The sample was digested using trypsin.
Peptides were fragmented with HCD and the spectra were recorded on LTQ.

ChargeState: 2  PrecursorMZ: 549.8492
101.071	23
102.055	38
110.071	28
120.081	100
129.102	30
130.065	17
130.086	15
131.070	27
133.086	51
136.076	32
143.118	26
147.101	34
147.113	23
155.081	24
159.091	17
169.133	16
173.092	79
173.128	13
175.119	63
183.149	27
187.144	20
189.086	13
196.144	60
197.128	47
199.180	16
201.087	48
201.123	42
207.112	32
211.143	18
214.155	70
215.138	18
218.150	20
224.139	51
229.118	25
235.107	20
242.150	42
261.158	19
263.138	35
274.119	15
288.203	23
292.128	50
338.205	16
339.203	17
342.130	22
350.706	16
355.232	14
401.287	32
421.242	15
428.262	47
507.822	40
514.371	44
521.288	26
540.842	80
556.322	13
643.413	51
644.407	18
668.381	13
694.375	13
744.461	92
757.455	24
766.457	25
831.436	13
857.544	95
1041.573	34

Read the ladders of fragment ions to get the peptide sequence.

Precursor m/z 549.8492 at 2+ works out to 1097.684 Da neutral mass.

y fragments, read from the C-terminus, starting with one water and one proton (19.018):
y1 175.119: +156.101 = R
y2 288.203: +113.084 = L/I
y3 401.287: +113.084 = L/I
y4 514.371: +113.084 = L/I
y5 643.413: +129.042 = E
y6 744.461: +101.048 = T
y7 857.544: +113.083 = L/I
Interval from the last y ion to the full peptide (MH+): 241.15 = a gap that fits L/I + Q (order open)

b ladder, read from the N-terminal end, beginning with a proton (1.007):
b2 242.150: +241.143 = a gap that fits L/I + Q (order open)
b3 355.232: +113.082 = L/I

These steps get as far as [gap 241.143]LTELLLR, leaving the gaps open. L = Leu or Ile.

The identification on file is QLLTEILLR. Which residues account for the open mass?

241.143: QL, 241.143 by calculation
Its calculated mass is 1097.681 Da, and the precursor gives 1097.684.

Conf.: almost certain, 99%
Assigned peaks:
  175.119 y1
  288.203 y2
  401.287 y3
  514.371 y4
  643.413 y5
  744.461 y6
  857.544 y7
  242.150 b2
  355.232 b3
  224.139 b2-18
  338.205 b3-17
  101.071 a1
  214.155 a2
  540.842 parent-18^2
  102.055 Imm-E